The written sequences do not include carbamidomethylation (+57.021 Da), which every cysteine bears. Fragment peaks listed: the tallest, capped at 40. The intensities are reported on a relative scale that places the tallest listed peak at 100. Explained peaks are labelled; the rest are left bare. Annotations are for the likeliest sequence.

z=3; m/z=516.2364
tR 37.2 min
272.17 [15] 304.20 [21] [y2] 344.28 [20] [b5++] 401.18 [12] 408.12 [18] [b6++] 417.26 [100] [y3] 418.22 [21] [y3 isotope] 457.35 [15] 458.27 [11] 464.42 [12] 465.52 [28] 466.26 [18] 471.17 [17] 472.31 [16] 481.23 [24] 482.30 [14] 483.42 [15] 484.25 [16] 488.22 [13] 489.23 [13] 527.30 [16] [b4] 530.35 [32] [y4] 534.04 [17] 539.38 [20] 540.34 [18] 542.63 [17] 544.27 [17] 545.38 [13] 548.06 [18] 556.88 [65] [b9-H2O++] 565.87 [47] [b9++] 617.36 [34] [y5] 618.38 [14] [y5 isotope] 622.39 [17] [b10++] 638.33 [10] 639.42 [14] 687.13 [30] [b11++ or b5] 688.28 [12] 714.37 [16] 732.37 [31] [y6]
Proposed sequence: HPEYCQDSLLER, probability 99%
Chemical formula: C65H99N19O23S | Precursor mass error: -0.5 ppm | Backbone bonds with an ion: 7 of 11

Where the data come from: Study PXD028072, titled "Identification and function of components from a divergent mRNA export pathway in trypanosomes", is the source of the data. The biological material was derived from Trypanosoma cruzi Dm28c. Experimental condition: strain: Dm28c; genotype: wild type. Enzyme used for proteolysis: trypsin. Spectra from LTQ Orbitrap XL ETD. Fragment masses are of low resolution, good to about 0.5 m/z.